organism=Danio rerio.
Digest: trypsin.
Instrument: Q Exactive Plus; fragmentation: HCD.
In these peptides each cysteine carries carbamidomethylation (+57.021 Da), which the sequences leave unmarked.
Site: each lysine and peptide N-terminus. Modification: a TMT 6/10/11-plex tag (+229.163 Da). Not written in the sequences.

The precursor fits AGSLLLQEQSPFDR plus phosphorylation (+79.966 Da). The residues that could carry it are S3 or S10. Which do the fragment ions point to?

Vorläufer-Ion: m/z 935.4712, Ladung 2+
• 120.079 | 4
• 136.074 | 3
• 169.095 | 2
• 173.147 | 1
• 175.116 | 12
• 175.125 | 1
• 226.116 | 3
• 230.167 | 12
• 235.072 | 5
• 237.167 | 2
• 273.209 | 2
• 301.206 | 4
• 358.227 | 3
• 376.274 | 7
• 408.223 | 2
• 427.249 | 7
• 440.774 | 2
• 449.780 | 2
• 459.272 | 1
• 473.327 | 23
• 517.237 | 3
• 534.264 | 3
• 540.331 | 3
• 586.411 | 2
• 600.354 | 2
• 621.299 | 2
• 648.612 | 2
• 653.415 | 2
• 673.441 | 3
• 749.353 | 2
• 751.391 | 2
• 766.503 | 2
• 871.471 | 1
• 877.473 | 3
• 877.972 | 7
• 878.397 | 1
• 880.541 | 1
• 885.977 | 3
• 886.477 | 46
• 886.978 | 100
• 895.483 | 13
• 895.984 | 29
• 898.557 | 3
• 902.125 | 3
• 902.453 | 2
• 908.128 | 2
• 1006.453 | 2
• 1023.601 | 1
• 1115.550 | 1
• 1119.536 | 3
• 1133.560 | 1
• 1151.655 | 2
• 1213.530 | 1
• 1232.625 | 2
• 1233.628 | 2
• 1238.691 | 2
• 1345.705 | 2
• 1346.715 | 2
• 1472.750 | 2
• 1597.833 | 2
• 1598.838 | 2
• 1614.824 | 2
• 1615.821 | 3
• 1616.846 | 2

Compatible with y6 at 749.353, y8 at 1006.453 and y9 at 1119.536: S3. Not compatible: S10. AGS[+79.9663]LLLQEQSPFDR, with S3 as the site.

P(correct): 99%
Marked peaks:
ion	m/z
y1	175.116
y4	534.264
y5	621.299
y6	749.353
y7	878.397
y8	1006.453
y9	1119.536
y10	1232.625
y11	1345.705
b1	301.206
b2	358.227
b5	751.391
y4-NH3	517.237
b3-H3PO4	427.249
b4-H3PO4	540.331
b5-H3PO4	653.415
b6-H3PO4	766.503
b8-H3PO4	1023.601
b9-H3PO4	1151.655
b10-H3PO4	1238.691
b13-H3PO4	1597.833
a1	273.209
prec-H3PO4^2+	886.477
immonium F	120.079
intact tag	230.167
y11 M+1	1346.715
b13-H3PO4 M+1	1598.838